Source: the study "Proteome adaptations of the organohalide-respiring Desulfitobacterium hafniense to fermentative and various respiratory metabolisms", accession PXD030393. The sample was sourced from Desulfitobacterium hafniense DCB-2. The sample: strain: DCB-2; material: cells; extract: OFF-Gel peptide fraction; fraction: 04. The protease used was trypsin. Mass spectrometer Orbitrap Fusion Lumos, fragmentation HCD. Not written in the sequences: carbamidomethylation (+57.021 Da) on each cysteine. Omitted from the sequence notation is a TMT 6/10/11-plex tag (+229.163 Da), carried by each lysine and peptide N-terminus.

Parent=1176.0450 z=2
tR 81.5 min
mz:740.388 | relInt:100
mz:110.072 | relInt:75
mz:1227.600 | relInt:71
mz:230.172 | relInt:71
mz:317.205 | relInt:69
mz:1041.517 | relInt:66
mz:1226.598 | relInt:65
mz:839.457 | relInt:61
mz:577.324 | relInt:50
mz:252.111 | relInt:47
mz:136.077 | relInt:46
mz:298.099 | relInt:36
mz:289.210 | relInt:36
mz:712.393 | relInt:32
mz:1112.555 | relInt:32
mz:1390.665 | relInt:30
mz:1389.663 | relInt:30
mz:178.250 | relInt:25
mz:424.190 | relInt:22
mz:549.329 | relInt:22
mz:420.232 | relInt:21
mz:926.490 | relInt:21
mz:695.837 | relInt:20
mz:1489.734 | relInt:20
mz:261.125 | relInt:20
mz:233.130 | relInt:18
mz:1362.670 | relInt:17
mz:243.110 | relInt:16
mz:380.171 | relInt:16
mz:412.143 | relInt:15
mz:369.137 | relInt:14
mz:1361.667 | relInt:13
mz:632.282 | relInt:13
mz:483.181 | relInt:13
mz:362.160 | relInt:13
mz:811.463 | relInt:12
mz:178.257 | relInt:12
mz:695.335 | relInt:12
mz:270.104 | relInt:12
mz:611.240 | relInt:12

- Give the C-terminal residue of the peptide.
  The residue is tyrosine (Y).

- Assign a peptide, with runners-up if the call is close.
  SPYYVSDANYVACHNQAY
ID confidence: secure

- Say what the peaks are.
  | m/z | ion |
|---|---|
| 110.072 | H immonium |
| 136.077 | Y immonium |
| 230.172 | whole tag |
| 233.130 | int. PY-CO |
| 243.110 | int. NQ |
| 252.111 | int. HN |
| 261.125 | int. PY |
| 270.104 | int. CH-CO |
| 289.210 | a1 |
| 298.099 | int. CH |
| 317.205 | b1 |
| 369.137 | int. ACH |
| 380.171 | int. HNQ |
| 412.143 | int. CHN |
| 424.190 | int. PYY |
| 483.181 | int. ACHN |
| 549.329 | a3 |
| 577.324 | b3 |
| 632.282 | y5 |
| 712.393 | a4 |
| 740.388 | b4 |
| 811.463 | a5 |
| 839.457 | b5 |
| 926.490 | b6 |
| 1041.517 | b7 |
| 1112.555 | b8 |
| 1226.598 | b9 |
| 1227.600 | b9 M+1 |
| 1361.667 | a10 |
| 1362.670 | a10 M+1 |
| 1389.663 | b10 |
| 1390.665 | b10 M+1 |

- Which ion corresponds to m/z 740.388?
  The m/z 740.388 peak is b4, meaning the first 4 residues (SPYY), charge 1+.

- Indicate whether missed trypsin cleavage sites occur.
  None present.

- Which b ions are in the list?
  b1, b3, b4, b5, b6, b7, b8, b9 and b10.

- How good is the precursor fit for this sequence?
  Error in ppm: +9.7 (calculated m/z 1176.0336).